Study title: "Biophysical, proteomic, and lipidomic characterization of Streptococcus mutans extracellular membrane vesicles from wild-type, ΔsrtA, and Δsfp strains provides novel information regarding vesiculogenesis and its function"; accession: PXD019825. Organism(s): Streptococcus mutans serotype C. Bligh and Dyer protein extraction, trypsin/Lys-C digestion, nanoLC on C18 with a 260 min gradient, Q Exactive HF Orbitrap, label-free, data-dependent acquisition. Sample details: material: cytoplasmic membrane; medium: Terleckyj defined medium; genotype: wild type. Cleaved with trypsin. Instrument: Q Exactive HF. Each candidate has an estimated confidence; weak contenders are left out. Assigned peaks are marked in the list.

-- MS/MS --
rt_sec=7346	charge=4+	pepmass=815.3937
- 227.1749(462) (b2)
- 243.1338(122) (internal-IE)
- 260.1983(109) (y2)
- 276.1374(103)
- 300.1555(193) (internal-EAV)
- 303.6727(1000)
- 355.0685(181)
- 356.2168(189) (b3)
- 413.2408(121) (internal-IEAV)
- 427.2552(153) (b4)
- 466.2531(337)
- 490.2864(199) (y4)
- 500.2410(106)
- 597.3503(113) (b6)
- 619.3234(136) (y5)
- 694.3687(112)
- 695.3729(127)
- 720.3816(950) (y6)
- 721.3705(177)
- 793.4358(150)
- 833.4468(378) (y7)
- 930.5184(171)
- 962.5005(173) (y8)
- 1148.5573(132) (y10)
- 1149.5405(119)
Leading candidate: LIEAVAETDEDLM(ox)MKYLEGEEITETELK (prob. 45%) / LIEAVAETDEDLMM(ox)KYLEGEEITETELK (prob. 45%)
These differ only in where the modification sits.